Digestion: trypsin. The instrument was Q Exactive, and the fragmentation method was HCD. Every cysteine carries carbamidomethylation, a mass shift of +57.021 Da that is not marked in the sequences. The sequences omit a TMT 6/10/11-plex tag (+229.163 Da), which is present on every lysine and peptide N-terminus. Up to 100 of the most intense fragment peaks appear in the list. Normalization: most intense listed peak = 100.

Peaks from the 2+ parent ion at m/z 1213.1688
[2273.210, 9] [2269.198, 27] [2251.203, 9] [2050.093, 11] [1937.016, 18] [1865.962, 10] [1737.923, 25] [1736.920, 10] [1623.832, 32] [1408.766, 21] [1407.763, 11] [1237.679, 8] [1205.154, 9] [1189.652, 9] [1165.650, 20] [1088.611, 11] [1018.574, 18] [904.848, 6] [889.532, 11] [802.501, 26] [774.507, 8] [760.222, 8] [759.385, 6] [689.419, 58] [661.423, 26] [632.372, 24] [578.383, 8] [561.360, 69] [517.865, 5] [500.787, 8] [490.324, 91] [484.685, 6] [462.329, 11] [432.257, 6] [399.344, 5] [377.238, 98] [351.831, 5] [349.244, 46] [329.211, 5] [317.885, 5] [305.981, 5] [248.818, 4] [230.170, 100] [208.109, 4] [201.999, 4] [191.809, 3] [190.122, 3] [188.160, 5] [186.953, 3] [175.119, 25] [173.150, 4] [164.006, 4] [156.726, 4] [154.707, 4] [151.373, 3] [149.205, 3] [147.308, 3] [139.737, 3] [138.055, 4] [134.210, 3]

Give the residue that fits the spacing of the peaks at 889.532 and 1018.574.
The gap amounts to 129.042; the matching residue is glutamate (E) at residue mass 129.043.

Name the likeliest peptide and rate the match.
1. FLAQLSEFATTNQISLGSLR: 99%

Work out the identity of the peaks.
| m/z | ion |
|---|---|
| 175.12 | y1+ |
| 432.26 | y4+ |
| 632.37 | y6+ |
| 1088.61 | y10+ |
| 1189.65 | y11+ |
| 1407.76 | y13+ |
| 1623.83 | y15+ |
| 1736.92 | y16+ |
| 377.24 | b1+ |
| 490.32 | b2+ |
| 561.36 | b3+ |
| 689.42 | b4+ |
| 802.50 | b5+ |
| 889.53 | b6+ |
| 1018.57 | b7+ |
| 1165.65 | b8+ |
| 2251.20 | b19+ |
| 349.24 | a1+ |
| 462.33 | a2+ |
| 661.42 | a4+ |
| 774.51 | a5+ |
| 230.17 | cleaved tag |

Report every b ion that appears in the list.
b1, b2, b3, b4, b5, b6, b7, b8 and b19.

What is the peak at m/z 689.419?
Peak m/z 689.419 -> b4+: the first 4 residues (FLAQ), charge 1+.